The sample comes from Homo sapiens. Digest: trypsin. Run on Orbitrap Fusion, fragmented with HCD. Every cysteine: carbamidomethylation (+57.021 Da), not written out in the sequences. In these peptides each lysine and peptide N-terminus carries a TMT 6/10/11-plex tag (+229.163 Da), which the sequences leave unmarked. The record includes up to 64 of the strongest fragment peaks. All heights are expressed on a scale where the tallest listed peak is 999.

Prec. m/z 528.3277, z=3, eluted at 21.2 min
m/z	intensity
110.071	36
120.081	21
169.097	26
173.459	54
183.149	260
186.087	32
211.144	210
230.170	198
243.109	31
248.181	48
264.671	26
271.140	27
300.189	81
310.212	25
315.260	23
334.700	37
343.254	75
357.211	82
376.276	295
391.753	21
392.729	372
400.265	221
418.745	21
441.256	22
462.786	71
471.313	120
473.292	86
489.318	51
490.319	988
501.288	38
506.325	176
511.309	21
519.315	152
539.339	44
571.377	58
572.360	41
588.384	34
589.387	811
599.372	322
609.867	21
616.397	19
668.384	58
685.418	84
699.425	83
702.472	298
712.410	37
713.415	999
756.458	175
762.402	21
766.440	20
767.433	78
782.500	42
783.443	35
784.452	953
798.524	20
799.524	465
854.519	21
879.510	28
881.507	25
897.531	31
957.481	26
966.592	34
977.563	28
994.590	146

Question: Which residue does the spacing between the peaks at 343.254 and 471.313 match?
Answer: With a residue mass of 128.059, glutamine (Q) matches the gap of 128.059.

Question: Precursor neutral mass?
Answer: Multiplying (m/z − 1.00728) by 3 gives a neutral mass of 1581.961 Da.

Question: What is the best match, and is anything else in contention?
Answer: IQGANAPLVNK [very high]

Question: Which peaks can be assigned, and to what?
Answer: 169.097 AP internal, 183.149 PL-28 internal, 186.087 QG internal, 211.144 PL internal, 230.170 whole tag, 243.109 GAN internal, 310.212 PLV internal, 315.260 a1, 343.254 b1, 376.276 y1, 391.753 y5-17^2, 400.265 y5^2, 471.313 b2, 473.292 y2-17, 490.319 y2, 511.309 b3-17, 571.377 y3-18, 572.360 y3-17, 589.387 y3, 599.372 b4, 685.418 a5, 702.472 y4, 713.415 b5, 756.458 a6, 766.440 b6-18, 767.433 b6-17, 782.500 y5-17, 784.452 b6, 799.524 y5, 881.507 b7, 966.592 a8, 977.563 b8-17, 994.590 b8